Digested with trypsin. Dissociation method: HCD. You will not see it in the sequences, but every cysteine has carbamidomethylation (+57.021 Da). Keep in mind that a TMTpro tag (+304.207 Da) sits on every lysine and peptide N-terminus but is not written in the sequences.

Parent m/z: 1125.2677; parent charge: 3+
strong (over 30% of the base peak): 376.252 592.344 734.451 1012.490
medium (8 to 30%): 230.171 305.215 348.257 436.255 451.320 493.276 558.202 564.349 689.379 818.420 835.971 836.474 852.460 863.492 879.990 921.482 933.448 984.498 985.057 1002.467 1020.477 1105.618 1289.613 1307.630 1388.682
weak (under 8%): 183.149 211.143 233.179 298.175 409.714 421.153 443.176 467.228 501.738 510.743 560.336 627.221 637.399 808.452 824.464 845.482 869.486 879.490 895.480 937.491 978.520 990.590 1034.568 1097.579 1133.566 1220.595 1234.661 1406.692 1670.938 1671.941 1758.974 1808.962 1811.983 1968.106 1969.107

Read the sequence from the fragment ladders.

Precursor neutral mass is 3372.781 Da (m/z 1125.2677, charge state 3+).

y-ion series, C-terminus onward, starting at 19.018 (water plus a proton):
y1 451.320: +432.302 = K(+304.21)
y2 637.399: +186.079 = W
y3 734.451: +97.052 = P
y4 863.492: +129.041 = E
y5 978.520: +115.028 = D
y? 1670.938: +692.418 = residues left unassigned
y? 1968.106: +297.168 = residues left unassigned
Delta (MH+ - last y): 1405.68 = residues left unassigned

b ladder, read from the N-terminal end, beginning with a proton (1.007):
b1 376.252: +375.245 = A with the terminal +304.21
b3 560.336: +184.084 = possibly P + S
b4 689.379: +129.043 = E
b5 818.420: +129.041 = E
b6 933.448: +115.028 = D
b7 1020.477: +87.029 = S
b8 1133.566: +113.089 = L/I
b9 1220.595: +87.029 = S
b10 1307.630: +87.035 = S
b11 1406.692: +99.062 = V

So far the sequence reads A(184.084 Da)EEDSLSSV(297.168 Da)(692.418 Da)DEPWK, with masses in place of the unread parts. Each L may be isoleucine.

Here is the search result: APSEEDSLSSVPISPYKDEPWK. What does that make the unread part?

The gap of 184.084 is PS, calculated 184.085.
The gap of 297.168 is PIS, calculated 297.169.
The gap of 692.418 is PYK(tmtpro), calculated 692.418.
Whole peptide: calculated 3372.791 Da, measured 3372.781.

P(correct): 99%
Ion assignments:
- int. PIS, 298.175
- whole tag, 305.215
- a1, 348.257
- b1, 376.252
- int. PSEE, 443.176
- y1, 451.320
- int. PSEED, 558.202
- b3, 560.336
- y2, 637.399
- b4, 689.379
- y3, 734.451
- int. PYKD, 808.452
- b5, 818.420
- y8^2, 835.971
- y8^2 isotope, 836.474
- y4-H2O, 845.482
- y4, 863.492
- y9^2, 879.490
- y9^2 isotope, 879.990
- b6, 933.448
- int. PYKDE, 937.491
- y5, 978.520
- int. PISPYK, 990.590
- b7-H2O, 1002.467
- b7, 1020.477
- b8, 1133.566
- b9, 1220.595
- b10-H2O, 1289.613
- b10, 1307.630
- b11-H2O, 1388.682
- b11, 1406.692
- y8, 1670.938
- y8 isotope, 1671.941
- y11, 1968.106
- y11 isotope, 1969.107